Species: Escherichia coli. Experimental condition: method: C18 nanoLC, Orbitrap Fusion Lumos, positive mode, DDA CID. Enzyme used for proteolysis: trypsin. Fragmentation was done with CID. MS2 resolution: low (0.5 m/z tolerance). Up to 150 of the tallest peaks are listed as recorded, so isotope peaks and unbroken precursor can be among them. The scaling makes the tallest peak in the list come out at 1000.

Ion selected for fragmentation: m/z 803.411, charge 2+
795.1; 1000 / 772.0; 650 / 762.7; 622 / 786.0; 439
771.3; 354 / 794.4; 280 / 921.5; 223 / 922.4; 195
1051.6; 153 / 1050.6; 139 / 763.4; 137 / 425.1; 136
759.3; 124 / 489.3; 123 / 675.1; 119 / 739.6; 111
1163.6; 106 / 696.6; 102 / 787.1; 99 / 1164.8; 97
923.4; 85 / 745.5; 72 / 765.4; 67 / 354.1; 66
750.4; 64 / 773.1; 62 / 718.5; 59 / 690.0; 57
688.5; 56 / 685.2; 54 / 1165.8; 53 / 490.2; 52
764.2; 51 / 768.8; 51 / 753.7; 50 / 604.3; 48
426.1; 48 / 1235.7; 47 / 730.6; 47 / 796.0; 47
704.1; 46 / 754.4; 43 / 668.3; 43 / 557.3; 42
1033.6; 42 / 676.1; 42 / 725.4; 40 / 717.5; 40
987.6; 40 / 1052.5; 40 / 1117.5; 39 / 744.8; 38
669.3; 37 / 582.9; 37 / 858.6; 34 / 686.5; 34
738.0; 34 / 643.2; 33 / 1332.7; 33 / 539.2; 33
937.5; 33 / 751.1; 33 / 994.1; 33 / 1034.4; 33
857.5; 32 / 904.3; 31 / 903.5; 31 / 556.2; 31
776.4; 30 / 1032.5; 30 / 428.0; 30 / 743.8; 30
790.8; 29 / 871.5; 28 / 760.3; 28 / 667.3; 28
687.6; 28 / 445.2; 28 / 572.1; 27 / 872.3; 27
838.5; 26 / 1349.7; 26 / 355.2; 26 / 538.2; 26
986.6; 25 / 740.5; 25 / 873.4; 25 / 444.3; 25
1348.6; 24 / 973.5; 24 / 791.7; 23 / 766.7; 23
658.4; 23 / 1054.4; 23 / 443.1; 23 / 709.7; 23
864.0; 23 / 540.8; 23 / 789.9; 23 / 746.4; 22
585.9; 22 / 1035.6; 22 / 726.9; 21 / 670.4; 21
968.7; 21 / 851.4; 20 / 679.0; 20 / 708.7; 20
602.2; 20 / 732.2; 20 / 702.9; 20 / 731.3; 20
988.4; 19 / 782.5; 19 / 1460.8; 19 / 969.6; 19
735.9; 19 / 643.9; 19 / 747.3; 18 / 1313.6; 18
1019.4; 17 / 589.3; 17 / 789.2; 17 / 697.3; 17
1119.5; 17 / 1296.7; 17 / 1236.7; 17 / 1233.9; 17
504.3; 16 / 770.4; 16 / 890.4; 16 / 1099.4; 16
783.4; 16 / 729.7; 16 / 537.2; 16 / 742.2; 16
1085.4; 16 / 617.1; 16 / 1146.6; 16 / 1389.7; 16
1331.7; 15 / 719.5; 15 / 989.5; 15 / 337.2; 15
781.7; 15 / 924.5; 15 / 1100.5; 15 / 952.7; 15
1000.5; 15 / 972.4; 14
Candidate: EQNALEGM[+15.9949]LDTLKK, 99%
Modified residues: oxidation on M8
Theoretical neutral mass: 1604.8080 Da
Bonds covered: 7 of 13
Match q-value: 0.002
Protein: Malate dehydrogenase (mdh, P61891)
Location: 288-301
Specificity: one end was not made by the enzyme
Peak assignments: b3-H2O at 354.1; b4-H2O at 425.1; b4 at 443.1; y4 at 489.3; y4 iso1 at 490.2; b5-H2O at 538.2; b5-NH3 at 539.2; b5 at 556.2; y5 at 604.3; b6-H2O at 667.3; b6-NH3 at 668.3; y12²⁺ at 675.1; b6 at 685.2; y6 at 717.5; b7-NH3 at 725.4; prec-H2O²⁺ at 794.4; y8-H2O at 903.5; y8 at 921.5; y9-H2O at 1032.5; y9-NH3 at 1033.6; y9-NH3 iso1 at 1034.4; y9 at 1050.6; b10 at 1117.5; y10 at 1163.6; y10 iso1 at 1164.8; y12 at 1348.6